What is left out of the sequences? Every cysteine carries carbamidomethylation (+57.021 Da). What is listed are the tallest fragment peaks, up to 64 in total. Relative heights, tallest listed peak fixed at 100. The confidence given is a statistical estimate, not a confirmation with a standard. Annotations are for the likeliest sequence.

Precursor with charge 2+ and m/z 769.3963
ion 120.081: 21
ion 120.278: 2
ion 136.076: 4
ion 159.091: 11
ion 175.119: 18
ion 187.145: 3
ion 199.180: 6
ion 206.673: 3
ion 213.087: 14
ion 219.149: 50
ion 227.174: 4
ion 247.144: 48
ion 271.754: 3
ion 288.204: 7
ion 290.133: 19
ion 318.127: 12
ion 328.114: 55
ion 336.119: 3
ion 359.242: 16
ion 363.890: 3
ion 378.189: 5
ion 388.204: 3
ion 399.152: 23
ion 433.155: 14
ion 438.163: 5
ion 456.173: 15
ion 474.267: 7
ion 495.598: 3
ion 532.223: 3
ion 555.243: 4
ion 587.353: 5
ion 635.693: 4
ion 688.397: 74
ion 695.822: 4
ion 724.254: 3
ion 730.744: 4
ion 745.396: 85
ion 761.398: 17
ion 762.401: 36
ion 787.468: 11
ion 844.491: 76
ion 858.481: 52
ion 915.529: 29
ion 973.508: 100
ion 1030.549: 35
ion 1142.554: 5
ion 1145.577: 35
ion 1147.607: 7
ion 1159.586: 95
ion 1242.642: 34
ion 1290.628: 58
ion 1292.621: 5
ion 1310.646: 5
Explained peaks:
  175.119 y1
  288.204 y2
  328.114 int. PDD
  359.242 y3
  399.152 int. APDD
  456.173 int. PDDAG
  474.267 y4
  555.243 int. PDDAGV
  587.353 y5
  688.397 y6
  787.468 y7
  844.491 y8
  915.529 y9
  1030.549 y10
  1145.577 y11
  1242.642 y12
Suggested sequence: (pyro)-QIAPDDAGVTLDALR, probability 99%
Mass error: -0.2 ppm
Intensity explained: 38%
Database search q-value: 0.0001
From protein: Plastin-3 (LOC113498282, A0A7E5W093)
Protein positions: 318-332
Protein's organism: Trichoplusia ni
Neutral mass: 1536.778 Da

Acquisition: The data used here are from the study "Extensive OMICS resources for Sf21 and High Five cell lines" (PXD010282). The study covers Spodoptera frugiperda and Trichoplusia ni. Experimental condition: strain: High Five; material: cells; extract: tryptic peptides, high pH reversed-phase prefractionated; method: MaxQuant Andromeda peak list, HCD FTMS. The digest was prepared with trypsin. These are deconvoluted peaks, so an ion of higher charge, the precursor included, can appear at its 1+ m/z.